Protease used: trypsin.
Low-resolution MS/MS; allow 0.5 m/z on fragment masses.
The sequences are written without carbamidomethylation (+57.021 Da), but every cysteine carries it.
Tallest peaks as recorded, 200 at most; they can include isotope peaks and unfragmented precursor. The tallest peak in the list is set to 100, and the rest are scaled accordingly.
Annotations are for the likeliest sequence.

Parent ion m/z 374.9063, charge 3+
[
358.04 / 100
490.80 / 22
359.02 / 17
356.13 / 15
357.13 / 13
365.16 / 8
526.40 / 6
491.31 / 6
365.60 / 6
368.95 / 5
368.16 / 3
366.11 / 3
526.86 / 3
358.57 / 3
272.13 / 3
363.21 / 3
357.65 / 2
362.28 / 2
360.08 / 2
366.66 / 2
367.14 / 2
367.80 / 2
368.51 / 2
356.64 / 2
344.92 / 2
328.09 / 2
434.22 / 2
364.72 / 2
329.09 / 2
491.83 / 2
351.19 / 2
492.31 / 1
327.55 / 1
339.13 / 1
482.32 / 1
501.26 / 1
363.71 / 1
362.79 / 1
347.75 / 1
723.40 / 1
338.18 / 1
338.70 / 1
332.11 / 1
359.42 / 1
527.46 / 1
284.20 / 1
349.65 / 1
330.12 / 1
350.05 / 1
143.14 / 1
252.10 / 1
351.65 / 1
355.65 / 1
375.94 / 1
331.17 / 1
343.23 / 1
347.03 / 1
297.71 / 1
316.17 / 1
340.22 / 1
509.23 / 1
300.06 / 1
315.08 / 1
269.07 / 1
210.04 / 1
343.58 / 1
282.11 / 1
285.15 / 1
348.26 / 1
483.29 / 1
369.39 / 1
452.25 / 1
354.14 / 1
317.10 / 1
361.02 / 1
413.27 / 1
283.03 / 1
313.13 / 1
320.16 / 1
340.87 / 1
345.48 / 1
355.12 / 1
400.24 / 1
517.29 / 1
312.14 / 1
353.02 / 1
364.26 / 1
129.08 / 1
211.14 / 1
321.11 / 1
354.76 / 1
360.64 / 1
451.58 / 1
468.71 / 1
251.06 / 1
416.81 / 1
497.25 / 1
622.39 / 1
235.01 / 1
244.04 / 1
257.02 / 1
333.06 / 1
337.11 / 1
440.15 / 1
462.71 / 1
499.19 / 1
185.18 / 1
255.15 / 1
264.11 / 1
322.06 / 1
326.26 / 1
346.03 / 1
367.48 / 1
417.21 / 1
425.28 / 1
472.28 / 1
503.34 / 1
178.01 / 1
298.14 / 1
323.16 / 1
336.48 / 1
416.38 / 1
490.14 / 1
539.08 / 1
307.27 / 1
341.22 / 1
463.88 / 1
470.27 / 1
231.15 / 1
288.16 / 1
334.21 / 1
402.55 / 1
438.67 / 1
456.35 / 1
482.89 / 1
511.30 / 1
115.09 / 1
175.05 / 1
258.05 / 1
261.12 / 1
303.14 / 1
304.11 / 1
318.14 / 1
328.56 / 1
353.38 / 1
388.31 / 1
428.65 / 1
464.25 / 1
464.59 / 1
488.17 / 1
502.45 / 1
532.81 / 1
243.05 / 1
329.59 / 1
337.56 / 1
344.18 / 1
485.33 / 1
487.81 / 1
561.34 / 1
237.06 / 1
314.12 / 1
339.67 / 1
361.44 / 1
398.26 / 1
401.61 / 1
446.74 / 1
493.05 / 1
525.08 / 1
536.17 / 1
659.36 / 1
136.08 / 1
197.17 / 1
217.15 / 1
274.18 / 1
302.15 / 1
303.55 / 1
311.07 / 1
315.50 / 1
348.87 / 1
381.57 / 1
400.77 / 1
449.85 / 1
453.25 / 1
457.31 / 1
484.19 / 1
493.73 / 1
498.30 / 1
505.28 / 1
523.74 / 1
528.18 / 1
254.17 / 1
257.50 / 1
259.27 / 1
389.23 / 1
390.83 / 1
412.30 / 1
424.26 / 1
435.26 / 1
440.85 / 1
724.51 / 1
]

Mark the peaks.
490.80 is y8 2+ | 356.13 is y6 2+ | 526.40 is y9 2+ | 272.13 is y2 | 362.28 is b7 2+

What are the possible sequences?
- AALRPLTKPR: 99%

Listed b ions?
b7.